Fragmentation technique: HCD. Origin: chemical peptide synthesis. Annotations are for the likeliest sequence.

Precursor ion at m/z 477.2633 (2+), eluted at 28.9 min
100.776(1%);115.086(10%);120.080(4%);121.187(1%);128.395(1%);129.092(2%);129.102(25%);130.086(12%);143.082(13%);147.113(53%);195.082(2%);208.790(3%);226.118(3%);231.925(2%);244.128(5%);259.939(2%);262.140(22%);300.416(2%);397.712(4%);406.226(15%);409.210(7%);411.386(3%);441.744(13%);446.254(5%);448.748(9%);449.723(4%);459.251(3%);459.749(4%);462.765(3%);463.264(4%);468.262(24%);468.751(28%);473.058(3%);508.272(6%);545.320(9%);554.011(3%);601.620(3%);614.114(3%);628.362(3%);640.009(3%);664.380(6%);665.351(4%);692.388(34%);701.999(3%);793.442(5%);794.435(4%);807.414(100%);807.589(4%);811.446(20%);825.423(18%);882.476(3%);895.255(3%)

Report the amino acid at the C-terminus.
It is lysine (K).

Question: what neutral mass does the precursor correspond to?
952.512 Da, which is the difference m/z − 1.00728 multiplied by 2.

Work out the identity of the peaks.
147.113 → y1 +K
262.140 → y2 +D
409.210 → y3 +F
508.272 → y4 +V
664.380 → y5 +R
811.446 → y6 +F
406.226 → y6^2+
882.476 → y7 +A
441.744 → y7^2+
143.082 → b2 +AA
446.254 → b4 +FR
545.320 → b5 +V
692.388 → b6 +F
807.414 → b7 +D
129.102 → y1-H2O
130.086 → y1-NH3
244.128 → y2-H2O
793.442 → y6-H2O
397.712 → y6-NH3^2+
115.086 → a2
468.262 → precursor-H2O^2+
468.751 → precursor-NH3^2+
120.080 → imm(F)

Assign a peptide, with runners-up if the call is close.
  AAFRVFDK, near certain

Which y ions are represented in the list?
y1, y2, y3, y4, y5, y6 and y7.

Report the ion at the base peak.
m/z 807.414 = b7; the first 7 residues (AAFRVFD), charge 1+.

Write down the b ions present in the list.
b2, b4, b5, b6 and b7.